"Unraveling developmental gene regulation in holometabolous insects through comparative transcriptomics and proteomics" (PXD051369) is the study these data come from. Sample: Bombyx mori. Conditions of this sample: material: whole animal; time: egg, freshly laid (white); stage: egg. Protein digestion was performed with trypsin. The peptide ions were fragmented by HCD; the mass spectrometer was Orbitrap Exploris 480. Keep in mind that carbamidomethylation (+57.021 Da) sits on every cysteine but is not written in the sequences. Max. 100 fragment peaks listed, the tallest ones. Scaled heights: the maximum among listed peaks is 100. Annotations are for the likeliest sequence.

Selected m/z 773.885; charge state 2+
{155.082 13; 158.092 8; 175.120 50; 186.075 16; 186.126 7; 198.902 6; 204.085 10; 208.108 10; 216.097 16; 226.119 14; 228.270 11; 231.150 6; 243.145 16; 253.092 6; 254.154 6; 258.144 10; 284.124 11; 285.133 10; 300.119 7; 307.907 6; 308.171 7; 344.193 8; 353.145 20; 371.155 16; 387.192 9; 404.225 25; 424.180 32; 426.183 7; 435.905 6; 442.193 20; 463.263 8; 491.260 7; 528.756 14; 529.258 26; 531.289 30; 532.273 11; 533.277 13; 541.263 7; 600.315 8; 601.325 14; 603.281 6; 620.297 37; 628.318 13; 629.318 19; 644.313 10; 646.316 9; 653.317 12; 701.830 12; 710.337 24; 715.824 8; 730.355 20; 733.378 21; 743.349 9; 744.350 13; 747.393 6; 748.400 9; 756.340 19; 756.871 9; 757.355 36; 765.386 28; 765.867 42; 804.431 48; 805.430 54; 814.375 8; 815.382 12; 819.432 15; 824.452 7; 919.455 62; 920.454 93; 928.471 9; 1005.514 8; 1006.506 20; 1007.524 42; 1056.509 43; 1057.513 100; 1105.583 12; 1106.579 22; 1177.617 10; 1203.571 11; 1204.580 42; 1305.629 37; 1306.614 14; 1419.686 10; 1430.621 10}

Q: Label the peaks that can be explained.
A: 919.455 y8 | 175.120 y1 | 804.431 y7 | 1056.509 y9 | 620.297 y5 | 404.225 y3 | 733.378 y6 | 243.145 b2 | 528.756 y9++ | 226.119 b2-NH3 | 533.277 y4 | 628.318 b5 | 1203.571 y10 | 644.313 y11-NH3++ | 743.349 b6 | 387.192 y3-NH3 | 814.375 b7 | 463.263 a4 | 344.193 b3 | 158.092 y1-NH3 | 491.260 b4 | 603.281 y5-NH3

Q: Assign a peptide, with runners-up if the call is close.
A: KNTFHDAISETQR
Match probability: 99%